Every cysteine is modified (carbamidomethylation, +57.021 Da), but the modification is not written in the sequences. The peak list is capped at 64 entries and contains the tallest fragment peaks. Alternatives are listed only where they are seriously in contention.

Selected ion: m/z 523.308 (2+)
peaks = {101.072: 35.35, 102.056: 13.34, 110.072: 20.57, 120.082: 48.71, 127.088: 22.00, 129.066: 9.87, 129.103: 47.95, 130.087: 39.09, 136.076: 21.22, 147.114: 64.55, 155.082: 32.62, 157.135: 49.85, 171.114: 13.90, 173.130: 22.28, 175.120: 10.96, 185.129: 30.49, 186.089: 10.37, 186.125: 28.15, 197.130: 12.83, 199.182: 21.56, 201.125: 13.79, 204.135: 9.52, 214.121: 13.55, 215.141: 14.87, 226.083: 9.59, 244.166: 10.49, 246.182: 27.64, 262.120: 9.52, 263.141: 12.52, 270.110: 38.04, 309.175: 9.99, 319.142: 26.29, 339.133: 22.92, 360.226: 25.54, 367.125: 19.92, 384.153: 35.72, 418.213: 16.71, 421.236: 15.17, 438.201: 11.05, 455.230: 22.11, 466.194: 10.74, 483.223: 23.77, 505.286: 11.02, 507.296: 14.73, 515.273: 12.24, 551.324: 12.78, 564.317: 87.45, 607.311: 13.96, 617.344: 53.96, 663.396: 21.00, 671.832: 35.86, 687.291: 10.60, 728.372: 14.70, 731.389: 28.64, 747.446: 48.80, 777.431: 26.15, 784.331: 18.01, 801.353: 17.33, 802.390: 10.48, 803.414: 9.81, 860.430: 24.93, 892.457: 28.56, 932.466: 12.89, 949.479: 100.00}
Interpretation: LGQPVFASVK - very strong
Elemental formula: C49H80N12O13
Bonds covered: 5 of 9
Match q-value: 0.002
Specificity: one end was not made by the enzyme
Stretches of unproven order: L1-G2, P4-V5, F6-S8
Peak annotations:
ion	m/z
imm. Q	101.072
imm. F	120.082
y1-H2O	129.103
y1-NH3	130.087
y1	147.114
b2	171.114
y2	246.182
y5	551.324
y7	747.446

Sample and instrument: Protease for the digest: trypsin. Fragmentation mode: HCD.